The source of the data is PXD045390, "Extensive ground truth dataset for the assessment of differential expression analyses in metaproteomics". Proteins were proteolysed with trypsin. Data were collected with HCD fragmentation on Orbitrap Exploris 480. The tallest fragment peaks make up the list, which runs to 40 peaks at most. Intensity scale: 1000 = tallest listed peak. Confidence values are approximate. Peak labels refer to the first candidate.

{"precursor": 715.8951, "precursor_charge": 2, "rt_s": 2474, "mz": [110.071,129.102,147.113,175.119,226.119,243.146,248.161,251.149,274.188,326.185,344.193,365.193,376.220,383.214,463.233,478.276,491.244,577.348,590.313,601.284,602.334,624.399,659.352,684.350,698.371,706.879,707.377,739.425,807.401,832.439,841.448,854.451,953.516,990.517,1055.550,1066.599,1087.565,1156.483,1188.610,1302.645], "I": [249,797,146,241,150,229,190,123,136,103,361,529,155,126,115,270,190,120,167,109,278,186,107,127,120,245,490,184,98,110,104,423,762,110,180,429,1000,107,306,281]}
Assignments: 175.119 (y1+ +R) | 383.214 (y3+ +HA) | 624.399 (y5+ +KI) | 739.425 (y6+ +D) | 854.451 (y7+ +D) | 953.516 (y8+ +V) | 1066.599 (y9+ +L) | 602.334 (y10++ +H) | 659.352 (y11++ +N) | 365.193 (b3+ +LNH) | 478.276 (b4+ +L) | 577.348 (b5+ +V) | 807.401 (b7+ +DD) | 706.879 (precursor-H2O++) | 707.377 (precursor-NH3++) | 251.149 (int HL) | 110.071 (H immonium)
Best candidate: LNHLVDDKIHAR
Match probability: 99%
Formula: C62H103N21O18
Monoisotopic mass: 1429.7790 Da
Cleavages seen: 9 of 11
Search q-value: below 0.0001
Measured neutral mass: 1429.776 Da
Residues whose order the peaks leave open: K8-I9, H10-A11
Apparently also in the isolation window: KNTPSAEIVDQTK, 2+, precursor 715.88. Ions: 147.113 (y1+) | 243.146 (b2+) | 248.161 (y2+) | 344.193 (b3+) | 376.220 (y3+) | 491.244 (y4+) | 590.313 (y5+) | 832.439 (y7+) | 841.448 (b8+) | 990.517 (y9+) | 1087.565 (y10+) | 1188.610 (y11+)